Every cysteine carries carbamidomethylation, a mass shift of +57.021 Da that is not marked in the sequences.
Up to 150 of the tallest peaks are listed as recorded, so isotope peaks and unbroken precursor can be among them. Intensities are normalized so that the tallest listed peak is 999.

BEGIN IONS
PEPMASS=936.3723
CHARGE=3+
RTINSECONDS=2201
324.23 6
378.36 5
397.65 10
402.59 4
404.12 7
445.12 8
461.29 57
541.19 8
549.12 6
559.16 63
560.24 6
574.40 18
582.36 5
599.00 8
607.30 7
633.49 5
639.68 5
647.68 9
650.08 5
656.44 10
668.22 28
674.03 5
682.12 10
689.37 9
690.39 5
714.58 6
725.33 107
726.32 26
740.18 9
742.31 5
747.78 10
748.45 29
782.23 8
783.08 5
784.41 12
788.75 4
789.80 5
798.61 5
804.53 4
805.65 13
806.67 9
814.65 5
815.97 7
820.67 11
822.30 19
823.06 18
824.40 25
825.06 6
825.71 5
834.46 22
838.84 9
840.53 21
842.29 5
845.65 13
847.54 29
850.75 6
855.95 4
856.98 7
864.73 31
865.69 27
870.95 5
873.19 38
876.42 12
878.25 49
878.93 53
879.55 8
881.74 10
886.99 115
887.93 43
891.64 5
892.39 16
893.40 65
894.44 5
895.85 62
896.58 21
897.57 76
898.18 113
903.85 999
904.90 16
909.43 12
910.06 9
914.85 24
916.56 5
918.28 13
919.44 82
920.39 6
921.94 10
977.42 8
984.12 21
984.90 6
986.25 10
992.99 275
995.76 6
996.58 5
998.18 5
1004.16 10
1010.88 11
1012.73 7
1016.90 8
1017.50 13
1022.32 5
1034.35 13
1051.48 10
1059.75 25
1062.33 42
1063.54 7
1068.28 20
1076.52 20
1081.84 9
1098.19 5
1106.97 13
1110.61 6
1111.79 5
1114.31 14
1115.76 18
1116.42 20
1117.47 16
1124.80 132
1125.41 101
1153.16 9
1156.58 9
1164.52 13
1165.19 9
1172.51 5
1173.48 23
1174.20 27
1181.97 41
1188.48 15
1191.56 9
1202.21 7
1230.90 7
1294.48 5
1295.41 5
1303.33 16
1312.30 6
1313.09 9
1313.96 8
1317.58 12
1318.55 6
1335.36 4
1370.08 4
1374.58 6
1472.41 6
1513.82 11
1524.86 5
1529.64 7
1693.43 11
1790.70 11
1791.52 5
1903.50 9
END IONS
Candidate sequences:
1. [Acetyl]-MDRNPS[Phospho]PPPPTCGSEDEEDLGGGDR	0.99
PTMs: acetylation on the N-terminus and phosphorylation on S6; Molecular formula: C108H168N33O49PS2; Explained intensity: 57%; From protein: Protein SAAL1 (Saal1, Q9D2C2); Residues: 1-25
Ion assignments:
| m/z | ion |
|---|---|
| 461.29 | y5 |
| 1062.33 | y10 |
| 668.22 | y13 2+ |
| 748.45 | y14 2+ |
| 847.54 | y16 2+ |
| 895.85 | y17 2+ |
| 992.99 | y19 2+ |
| 840.53 | y23 3+ |
| 878.93 | y24 3+ |
| 559.16 | b4 |
| 1059.75 | b18 2+ |
| 886.99 | y17-H2O 2+ |
| 725.33 | b6-H3PO4 |
| 919.44 | b8-H3PO4 |
| 824.40 | b15-H3PO4 2+ |
| 1068.28 | b19-H3PO4 2+ |
| 1124.80 | y21 2+ or b20-H3PO4 2+ |
| 903.85 | parent-H3PO4 3+ |
| 560.24 | b4 iso1 |
| 726.32 | b6-H3PO4 iso1 |
| 920.39 | b8-H3PO4 iso1 |

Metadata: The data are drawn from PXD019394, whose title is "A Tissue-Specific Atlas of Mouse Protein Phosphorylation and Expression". Species of origin: Mus musculus. Sample conditions: run type: fraction series; material: testis; extract: phosphopeptides, SCX-IMAC enrichment; fraction: 3. Peptides were produced with trypsin as the protease. Setup: LTQ Orbitrap, CID. Fragments were measured at unit resolution, so match them within 0.5 m/z.